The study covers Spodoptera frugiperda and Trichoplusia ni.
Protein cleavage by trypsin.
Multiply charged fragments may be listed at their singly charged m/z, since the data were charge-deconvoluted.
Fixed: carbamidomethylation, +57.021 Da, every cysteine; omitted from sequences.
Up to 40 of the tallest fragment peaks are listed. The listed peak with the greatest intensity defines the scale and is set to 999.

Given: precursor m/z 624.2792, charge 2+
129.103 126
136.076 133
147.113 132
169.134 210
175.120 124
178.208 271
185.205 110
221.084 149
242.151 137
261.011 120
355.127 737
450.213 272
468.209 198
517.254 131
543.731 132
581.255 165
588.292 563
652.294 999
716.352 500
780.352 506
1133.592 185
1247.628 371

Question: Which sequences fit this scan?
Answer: (pyro)-QNELQAMM(ox)QR
P(correct): 0.90
Other contenders: (pyro)-QNELQAM(ox)MQR, probability 0.05

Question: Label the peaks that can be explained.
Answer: y1 = 175.120; int LQ = 242.151; b3 = 355.127; y3 = 450.213; b4 = 468.209; y4-64 = 517.254; y4 = 581.255; y5-64 = 588.292; y5 = 652.294; y6-64 = 716.352; y6 = 780.352

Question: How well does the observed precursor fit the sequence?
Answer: Calc. m/z 624.2790, error +0.3 ppm.